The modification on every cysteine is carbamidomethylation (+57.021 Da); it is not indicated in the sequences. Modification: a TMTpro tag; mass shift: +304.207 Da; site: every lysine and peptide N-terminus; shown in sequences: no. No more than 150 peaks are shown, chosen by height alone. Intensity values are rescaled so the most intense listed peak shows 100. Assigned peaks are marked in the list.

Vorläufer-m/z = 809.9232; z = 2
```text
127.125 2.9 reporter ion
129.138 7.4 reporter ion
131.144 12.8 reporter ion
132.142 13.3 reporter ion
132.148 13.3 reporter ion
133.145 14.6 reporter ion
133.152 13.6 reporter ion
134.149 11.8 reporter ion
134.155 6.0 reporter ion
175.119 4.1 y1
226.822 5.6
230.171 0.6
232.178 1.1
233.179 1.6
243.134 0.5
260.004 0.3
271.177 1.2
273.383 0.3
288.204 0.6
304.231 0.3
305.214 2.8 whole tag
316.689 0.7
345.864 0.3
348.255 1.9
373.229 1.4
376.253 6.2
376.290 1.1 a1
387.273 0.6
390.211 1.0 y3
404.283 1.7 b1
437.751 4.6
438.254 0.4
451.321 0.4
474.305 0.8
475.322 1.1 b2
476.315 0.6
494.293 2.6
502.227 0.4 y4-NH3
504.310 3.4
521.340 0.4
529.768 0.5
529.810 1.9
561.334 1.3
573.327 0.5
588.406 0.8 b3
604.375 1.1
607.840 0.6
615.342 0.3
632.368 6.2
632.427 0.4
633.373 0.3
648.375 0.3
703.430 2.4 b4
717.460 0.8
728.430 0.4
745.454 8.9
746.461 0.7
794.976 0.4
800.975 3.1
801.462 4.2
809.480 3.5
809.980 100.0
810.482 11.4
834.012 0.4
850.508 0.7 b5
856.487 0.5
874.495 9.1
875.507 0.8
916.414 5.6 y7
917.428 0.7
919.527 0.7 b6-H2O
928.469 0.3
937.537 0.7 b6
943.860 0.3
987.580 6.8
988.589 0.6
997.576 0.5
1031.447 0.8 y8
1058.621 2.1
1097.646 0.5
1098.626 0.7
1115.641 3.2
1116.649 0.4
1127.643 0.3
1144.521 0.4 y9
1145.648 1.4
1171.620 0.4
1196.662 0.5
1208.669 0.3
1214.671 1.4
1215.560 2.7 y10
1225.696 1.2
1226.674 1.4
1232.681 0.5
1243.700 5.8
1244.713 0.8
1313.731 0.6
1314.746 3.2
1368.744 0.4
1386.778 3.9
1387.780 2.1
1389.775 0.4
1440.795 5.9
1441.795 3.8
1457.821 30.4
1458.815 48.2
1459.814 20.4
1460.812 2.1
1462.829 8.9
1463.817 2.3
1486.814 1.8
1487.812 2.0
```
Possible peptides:
- VALDFSYEQSR: good
Modifications: only the fixed ones | Chemical formula: C66[13C]7H112N16[15N]2O23 | Error: -0.3 ppm | Neutral mass: 1617.832 Da

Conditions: The proteins had been digested by trypsin. Measured on Orbitrap Fusion Lumos.